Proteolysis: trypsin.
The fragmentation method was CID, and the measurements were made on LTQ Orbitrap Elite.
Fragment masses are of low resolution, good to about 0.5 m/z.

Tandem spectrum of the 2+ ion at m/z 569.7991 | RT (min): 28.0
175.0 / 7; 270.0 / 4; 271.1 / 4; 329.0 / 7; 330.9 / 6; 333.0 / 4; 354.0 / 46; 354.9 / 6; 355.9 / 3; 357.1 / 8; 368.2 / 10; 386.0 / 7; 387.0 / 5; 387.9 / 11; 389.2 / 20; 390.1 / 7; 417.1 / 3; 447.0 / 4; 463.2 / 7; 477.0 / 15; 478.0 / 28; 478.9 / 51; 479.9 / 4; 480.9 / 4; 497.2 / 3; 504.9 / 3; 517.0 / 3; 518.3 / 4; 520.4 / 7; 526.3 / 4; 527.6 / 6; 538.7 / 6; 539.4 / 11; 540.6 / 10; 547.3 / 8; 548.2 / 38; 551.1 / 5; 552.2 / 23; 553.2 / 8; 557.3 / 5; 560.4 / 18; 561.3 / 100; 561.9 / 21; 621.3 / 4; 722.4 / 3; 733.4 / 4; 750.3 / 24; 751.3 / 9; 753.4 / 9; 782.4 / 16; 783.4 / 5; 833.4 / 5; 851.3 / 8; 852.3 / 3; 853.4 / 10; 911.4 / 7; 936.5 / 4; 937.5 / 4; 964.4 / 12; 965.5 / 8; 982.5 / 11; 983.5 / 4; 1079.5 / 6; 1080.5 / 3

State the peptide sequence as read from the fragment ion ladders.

In neutral form, the 2+ precursor at m/z 569.7991 has a mass of 1137.584 Da.

The y series goes from the C-terminus, and its starting value is water plus a proton (19.018):
y1 175.0: +156.0 = R
y3 389.2: +214.2 = possibly D + V, or L/I + T
y4 518.3: +129.1 = E
y6 782.4: +264.1 = possibly T + Y
y7 911.4: +129.0 = E
y8 982.5: +71.1 = A
Final y -> MH+: 156.1 = R

b ladder as read from the N-terminus, with a proton (1.007) as the base:
b? 357.1: +356.1 = a gap that this step does not resolve
b? 621.3: +264.2 = possibly T + Y
b? 750.3: +129.0 = E
b? 851.3: +101.0 = T
b? 964.4: +113.1 = L/I
From the end of the b ladder to the whole peptide (MH+, less water): 156.2 = R

From these steps alone: RAE<264.2>ETLR. I and L are not distinguished.

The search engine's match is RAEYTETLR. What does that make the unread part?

264.2 = YT (calculated 264.111)
The whole peptide comes to 1137.578 Da, against 1137.584 measured.

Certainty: 0.99
Explained peaks: y1+ (175.0), b3+ (357.1), y3+ (389.2), y3+ iso1 (390.1), y4+ (518.3), b5+ (621.3), b6+ (750.3), b6+ iso1 (751.3), y6+ (782.4), y6+ iso1 (783.4), b7-H2O+ (833.4), b7+ (851.3), b7+ iso1 (852.3), y7+ (911.4), b8+ (964.4), b8+ iso1 (965.5), y8+ (982.5), y8+ iso1 (983.5)